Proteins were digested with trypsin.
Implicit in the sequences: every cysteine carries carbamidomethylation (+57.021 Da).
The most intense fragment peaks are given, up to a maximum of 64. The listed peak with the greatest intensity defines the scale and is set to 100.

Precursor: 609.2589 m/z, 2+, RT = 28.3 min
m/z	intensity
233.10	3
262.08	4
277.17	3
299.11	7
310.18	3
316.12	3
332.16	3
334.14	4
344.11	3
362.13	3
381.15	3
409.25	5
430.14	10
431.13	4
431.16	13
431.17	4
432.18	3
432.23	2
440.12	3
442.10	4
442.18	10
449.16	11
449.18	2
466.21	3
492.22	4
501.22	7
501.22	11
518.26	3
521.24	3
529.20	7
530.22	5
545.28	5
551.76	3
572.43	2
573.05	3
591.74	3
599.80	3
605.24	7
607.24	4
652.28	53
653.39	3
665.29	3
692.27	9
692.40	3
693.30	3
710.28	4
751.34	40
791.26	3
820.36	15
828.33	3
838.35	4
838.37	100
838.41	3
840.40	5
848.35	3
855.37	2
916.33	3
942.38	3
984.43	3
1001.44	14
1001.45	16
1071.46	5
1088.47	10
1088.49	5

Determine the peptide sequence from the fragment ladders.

Precursor neutral mass is 1216.503 Da (m/z 609.2589, charge state 2+).

y series read C-terminus first; origin at water plus a proton (19.018):
y? 409.25: +390.23 = an unassigned stretch
y? 652.28: +243.03 = Y(+79.97)
y? 751.34: +99.06 = V
y? 838.37: +87.03 = S
y? 1001.44: +163.07 = Y
y? 1088.47: +87.03 = S
What is left from the last y ion to MH+: 129.04 = E

That gives ESYSVY(+79.97)<390.23>; these steps do not settle the rest.

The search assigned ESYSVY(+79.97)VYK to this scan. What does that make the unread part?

390.23 = VYK (calculated 390.227)
The whole peptide comes to 1216.505 Da, against 1216.503 measured.

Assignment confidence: very strong
Peak labels: {"362.13": "b3-18", "409.25": "y3", "430.14": "int SVY(+79.97)", "449.16": "b4-18", "501.22": "y7^2", "529.20": "int SVY(+79.97)V", "605.24": "int VY(+79.97)VY", "652.28": "y4", "751.34": "y5", "791.26": "b6-18", "820.36": "y6-18", "838.37": "y6", "1001.44": "y7", "1088.47": "y8"}